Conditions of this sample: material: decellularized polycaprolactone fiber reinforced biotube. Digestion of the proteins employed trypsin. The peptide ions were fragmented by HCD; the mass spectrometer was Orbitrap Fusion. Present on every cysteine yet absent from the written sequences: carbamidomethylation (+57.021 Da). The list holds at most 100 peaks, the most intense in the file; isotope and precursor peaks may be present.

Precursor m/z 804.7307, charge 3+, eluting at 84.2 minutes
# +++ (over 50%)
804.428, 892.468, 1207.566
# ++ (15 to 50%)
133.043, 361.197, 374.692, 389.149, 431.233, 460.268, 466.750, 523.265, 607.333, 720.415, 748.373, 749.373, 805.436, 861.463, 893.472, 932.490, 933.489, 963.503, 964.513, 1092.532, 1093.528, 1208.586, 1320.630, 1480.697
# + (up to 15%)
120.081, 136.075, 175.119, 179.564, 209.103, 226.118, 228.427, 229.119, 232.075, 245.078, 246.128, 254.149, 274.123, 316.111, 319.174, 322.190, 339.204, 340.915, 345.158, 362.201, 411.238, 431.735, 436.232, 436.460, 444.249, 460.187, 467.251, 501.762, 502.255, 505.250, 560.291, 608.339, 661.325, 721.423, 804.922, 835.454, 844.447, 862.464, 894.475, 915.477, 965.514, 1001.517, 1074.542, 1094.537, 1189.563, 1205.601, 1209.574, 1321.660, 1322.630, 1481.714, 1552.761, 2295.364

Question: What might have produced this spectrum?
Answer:
#1 AHLNSPQLACLDEAGDLFVWR, probability 0.99

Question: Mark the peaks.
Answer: F immonium at 120.081 | C(cam) immonium at 133.043 | y1 at 175.119 | b2 at 209.103 | int(PQ) at 226.118 | int(LD) at 229.119 | int(AC) at 232.075 | int(DE) at 245.078 | int(CL-CO) at 246.128 | int(CL) at 274.123 | int(DEA) at 316.111 | b3 at 322.190 | int(PQL) at 339.204 | int(LAC) at 345.158 | y2 at 361.197 | y2 13C at 362.201 | b7++ at 374.692 | int(CLD) at 389.149 | b8++ at 431.233 | b8++ 13C at 431.735 | b4 at 436.232 | int(ACLD) at 460.187 | y3 at 460.268 | b9++ at 466.750 | b9++ 13C at 467.251 | b5-H2O at 505.250 | b5 at 523.265 | y4 at 607.333 | y4 13C at 608.339 | y5 at 720.415 | y5 13C at 721.423 | b7 at 748.373 | b7 13C at 749.373 | y6 at 835.454 | b8-NH3 at 844.447 | b8 at 861.463 | b8 13C at 862.464 | y7 at 892.468 | y7 13C at 893.472 | y7 13C2 at 894.475 | b9-NH3 at 915.477 | b9 at 932.490 | b9 13C at 933.489 | y8 at 963.503 | y8 13C at 964.513 | y8 13C2 at 965.514 | y9-H2O at 1074.542 | b10 at 1092.532 | b10 13C at 1093.528 | b10 13C2 at 1094.537 | y10-H2O at 1189.563 | b11 at 1205.601 | y10 at 1207.566 | b12 at 1320.630 | y12 at 1480.697

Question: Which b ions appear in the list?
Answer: b2, b3, b4, b5, b7, b8, b9, b10, b11 and b12.

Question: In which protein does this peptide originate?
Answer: Enhancer of mRNA-decapping protein 4 (Edc4, Q3ZAV8), residues 185 to 205.

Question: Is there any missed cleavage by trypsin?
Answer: No missed cleavages.

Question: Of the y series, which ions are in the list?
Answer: y1, y2, y3, y4, y5, y6, y7, y8, y10 and y12.